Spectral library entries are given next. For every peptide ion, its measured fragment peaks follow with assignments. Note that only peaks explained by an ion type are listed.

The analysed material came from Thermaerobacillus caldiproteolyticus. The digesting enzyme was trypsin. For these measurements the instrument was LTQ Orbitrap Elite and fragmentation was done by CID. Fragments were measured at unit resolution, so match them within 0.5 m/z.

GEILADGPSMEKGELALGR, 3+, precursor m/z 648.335
    300.1 <144> b3
    413.2 <79> b4
    416.2 <73> y4
    422.2 <67> y8^2+
    456.2 <49> a5
    484.2 <84> b5
    529.4 <62> y5
    586.4 <414> y17^3+
    599.3 <147> b6
    600.2 <48> b6 iso1
    606.2 <187> b12-17^2+ or b12-18^2+
    639.3 <260> b7-17
    673.0 <424> y13^2+
    707.9 <74> b14^2+
    715.3 <83> y7
    730.5 <849> y14^2+
    764.4 <50> b15^2+
    766.1 <999> y15^2+
    799.8 <44> b16^2+
    822.7 <875> y16^2+
    843.5 <32> y8
    879.0 <221> y17^2+
Confidence in the match: 99%

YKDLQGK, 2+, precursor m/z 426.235
    129.0 <138> y1-18
    186.1 <20> y2-18
    204.1 <40> y2
    275.0 <72> b2-17
    292.1 <149> b2
    332.1 <23> y3
    407.2 <76> b3
    417.1 <70> precursor-18^2+
    445.2 <167> y4
    446.4 <30> y4 iso1
    543.2 <20> y5-17
    560.3 <999> y5
    561.2 <277> y5 iso1
    648.3 <52> b5
    649.4 <11> b5 iso1
    688.4 <101> y6
    689.5 <35> y6 iso1
Confidence in the match: 99%